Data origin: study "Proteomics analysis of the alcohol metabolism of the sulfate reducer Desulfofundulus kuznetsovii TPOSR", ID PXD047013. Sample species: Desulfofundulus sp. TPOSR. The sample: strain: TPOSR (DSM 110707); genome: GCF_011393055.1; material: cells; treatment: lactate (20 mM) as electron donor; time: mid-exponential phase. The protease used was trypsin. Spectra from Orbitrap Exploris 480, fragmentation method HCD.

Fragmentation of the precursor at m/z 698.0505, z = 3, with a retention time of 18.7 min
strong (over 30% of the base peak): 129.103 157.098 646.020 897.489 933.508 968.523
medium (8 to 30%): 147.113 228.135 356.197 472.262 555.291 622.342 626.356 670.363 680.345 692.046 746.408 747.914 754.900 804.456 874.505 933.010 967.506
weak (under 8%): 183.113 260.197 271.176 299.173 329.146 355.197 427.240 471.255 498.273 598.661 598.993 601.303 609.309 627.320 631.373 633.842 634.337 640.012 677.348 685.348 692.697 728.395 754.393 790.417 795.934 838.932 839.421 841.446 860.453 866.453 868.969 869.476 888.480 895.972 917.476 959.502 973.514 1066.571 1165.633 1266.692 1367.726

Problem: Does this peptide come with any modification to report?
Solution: No, there is none to report.

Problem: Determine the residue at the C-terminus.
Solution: Lysine, symbol K.

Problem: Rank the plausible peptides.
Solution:
1) GVAAGEIKDYTIKDENKLK 0.99

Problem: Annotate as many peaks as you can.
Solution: 129.103 a2 | 147.113 y1 | 157.098 b2 | 228.135 b3 | 260.197 y2 | 271.176 a4 | 299.173 b4 | 329.146 internal-AAGE | 355.197 b8-NH3++ | 356.197 b5 | 601.303 b12-NH3++ | 622.342 y16+++ | 626.356 y10++ | 631.373 y5 | 646.020 y17+++ | 692.046 p-H2O+++ | 728.395 y6-H2O | 746.408 y6 | 747.914 y12++ | 795.934 y13-NH3++ | 804.456 y13++ | 841.446 b9 | 860.453 y14-NH3++ | 868.969 y14++ | 869.476 y14++ M+1 | 874.505 y7 | 888.480 y15-H2O++ | 897.489 y15++ | 933.010 y16++ | 933.508 y16++ M+1 | 968.523 y17++ | 973.514 b18++